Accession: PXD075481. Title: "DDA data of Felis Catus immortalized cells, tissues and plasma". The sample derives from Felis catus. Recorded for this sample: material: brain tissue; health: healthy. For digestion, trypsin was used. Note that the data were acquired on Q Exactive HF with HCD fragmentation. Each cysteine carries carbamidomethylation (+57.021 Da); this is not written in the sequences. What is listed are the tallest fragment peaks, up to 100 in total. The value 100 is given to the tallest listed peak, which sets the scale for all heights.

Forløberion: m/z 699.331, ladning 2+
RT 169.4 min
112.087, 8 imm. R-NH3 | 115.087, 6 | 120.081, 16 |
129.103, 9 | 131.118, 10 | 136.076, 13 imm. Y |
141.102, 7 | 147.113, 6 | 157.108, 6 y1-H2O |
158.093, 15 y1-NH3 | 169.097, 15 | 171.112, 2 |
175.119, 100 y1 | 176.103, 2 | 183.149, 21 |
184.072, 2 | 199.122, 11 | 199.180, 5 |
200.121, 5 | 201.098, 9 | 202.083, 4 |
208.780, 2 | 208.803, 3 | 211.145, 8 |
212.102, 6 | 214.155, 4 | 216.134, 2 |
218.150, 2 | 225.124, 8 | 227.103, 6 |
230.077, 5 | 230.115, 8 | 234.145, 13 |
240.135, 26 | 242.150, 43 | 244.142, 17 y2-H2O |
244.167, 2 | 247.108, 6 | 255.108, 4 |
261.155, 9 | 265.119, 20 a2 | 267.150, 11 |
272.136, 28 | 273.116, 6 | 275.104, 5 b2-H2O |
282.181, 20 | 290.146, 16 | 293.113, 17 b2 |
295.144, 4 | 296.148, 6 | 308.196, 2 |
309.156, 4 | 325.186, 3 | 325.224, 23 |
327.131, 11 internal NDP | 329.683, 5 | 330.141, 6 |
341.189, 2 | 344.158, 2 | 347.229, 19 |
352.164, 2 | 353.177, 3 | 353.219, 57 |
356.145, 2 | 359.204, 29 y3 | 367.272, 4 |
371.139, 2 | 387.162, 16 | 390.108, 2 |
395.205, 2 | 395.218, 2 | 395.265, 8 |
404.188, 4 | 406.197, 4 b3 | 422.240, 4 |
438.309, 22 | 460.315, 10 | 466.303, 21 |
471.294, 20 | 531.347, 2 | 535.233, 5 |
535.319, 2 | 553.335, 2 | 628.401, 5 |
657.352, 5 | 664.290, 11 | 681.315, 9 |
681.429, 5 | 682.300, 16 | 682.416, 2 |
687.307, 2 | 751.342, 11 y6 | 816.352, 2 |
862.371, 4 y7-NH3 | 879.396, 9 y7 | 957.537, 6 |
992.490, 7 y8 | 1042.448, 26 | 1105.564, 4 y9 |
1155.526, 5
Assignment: EYLLQYNDPSR (prob. 90%)
Mods: none; Elemental formula: C62H92N16O21; Cleavages seen: 6 of 10; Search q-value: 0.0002; Protein's organism: Felis catus